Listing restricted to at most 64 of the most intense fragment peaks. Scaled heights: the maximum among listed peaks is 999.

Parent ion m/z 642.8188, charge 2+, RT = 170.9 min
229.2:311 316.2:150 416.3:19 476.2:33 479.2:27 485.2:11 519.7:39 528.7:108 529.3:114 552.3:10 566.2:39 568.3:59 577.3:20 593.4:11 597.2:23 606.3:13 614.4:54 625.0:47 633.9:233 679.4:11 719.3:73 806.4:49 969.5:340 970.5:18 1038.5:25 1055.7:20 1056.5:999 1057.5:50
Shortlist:
1) (tmt)-DTC(cam)LSYSPL: low, 50%
2) (tmt)-DTC(cam)LSYSPI: low, 50%
Leucine and isoleucine cannot be told apart here.
Marked peaks for the first candidate:
ion	m/z
y2	229.2
y3	316.2
y4	479.2
y5	566.2
b3	606.3
precursor-H2O^2	633.9
y6	679.4
b4	719.3
b5	806.4
b6	969.5
b6 M+1	970.5
b7-H2O	1038.5
b7	1056.5
b7 M+1	1057.5

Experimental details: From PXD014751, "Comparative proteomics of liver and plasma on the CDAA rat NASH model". In terms of species, the sample is from Rattus norvegicus. Sample details: strain: Han Wistar (RjHan:WI); time: 12 weeks on diet; diet: CDAA and CSAA animals mixed in one TMT plex. Digestion of the proteins employed trypsin. The instrument was Orbitrap Fusion Lumos, and the fragmentation method was CID. Expect fragment mass errors of up to 0.5 m/z.